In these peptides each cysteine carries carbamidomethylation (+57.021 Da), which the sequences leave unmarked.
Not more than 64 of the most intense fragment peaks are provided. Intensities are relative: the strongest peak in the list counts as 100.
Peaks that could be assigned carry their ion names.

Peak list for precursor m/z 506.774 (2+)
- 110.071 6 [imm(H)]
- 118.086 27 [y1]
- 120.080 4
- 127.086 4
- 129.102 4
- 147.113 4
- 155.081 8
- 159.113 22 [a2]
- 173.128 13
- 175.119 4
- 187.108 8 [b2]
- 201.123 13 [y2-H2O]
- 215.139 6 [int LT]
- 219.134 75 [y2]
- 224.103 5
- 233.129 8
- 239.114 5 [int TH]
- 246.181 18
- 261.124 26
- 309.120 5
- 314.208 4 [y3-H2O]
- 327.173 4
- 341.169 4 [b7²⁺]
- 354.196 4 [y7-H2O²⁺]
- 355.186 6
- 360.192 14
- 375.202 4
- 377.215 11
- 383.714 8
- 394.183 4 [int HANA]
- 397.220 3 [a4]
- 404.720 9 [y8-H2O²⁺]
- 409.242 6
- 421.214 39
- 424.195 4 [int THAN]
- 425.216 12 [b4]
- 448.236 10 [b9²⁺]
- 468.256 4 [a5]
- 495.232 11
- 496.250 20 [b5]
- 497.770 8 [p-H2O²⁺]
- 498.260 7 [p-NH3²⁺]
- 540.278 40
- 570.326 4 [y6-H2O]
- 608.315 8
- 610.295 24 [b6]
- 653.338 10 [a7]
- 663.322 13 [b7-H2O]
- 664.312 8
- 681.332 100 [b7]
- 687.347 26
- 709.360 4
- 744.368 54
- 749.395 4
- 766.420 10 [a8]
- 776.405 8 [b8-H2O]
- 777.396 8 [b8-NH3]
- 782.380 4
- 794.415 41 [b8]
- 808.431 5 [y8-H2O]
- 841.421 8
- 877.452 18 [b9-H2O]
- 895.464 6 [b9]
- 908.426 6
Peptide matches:
1) SVTHANALTV, 99%
Mods: none

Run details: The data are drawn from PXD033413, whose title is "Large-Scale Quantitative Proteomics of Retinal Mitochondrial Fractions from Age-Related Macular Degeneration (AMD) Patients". In terms of species, the sample is from Homo sapiens. Recorded for this sample: material: retinal pigment epithelium, organelle-enriched fraction; clinical group: early AMD (Minnesota Grading System stage 2). Peptides were produced with trypsin as the protease. Instrument | Orbitrap Fusion Lumos.